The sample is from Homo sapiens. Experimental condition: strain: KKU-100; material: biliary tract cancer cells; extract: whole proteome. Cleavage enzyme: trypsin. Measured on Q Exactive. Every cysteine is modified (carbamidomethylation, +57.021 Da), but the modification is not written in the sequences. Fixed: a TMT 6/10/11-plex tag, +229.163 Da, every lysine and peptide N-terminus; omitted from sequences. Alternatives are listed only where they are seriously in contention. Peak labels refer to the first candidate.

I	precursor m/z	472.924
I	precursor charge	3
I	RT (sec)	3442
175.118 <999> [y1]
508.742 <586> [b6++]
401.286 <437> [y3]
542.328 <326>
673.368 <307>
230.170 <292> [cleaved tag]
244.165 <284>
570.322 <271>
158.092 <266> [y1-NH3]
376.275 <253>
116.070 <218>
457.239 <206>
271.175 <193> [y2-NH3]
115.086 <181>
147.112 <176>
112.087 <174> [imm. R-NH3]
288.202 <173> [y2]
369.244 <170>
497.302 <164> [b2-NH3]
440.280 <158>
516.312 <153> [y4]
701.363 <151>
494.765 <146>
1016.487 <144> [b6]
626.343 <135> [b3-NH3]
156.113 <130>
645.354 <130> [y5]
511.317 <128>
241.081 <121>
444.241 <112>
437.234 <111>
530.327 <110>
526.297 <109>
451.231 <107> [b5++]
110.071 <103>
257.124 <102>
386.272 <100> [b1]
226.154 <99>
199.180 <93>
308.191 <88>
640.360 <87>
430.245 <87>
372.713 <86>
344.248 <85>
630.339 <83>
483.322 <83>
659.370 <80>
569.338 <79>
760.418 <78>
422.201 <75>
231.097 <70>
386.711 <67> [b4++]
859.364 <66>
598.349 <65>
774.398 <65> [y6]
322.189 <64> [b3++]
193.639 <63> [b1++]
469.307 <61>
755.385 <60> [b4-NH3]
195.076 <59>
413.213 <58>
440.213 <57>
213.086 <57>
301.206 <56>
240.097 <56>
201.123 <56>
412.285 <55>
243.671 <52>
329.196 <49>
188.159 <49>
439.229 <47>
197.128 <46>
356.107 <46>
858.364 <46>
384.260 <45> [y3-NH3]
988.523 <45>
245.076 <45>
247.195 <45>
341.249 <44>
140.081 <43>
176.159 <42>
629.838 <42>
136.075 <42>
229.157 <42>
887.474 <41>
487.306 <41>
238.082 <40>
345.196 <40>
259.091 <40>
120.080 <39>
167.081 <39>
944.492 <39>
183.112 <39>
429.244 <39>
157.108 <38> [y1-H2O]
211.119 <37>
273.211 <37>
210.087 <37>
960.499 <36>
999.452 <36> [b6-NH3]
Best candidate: RQEEEDLLR (firm, 99%)
Matched intensity: 39%
Bond coverage: 7 of 8
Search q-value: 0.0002
Protein: Isoform 4 of Inhibitor of nuclear factor kappa-B kinase-interacting protein (IKBIP, Q70UQ0-4)
Precursor neutral mass: 1415.750 Da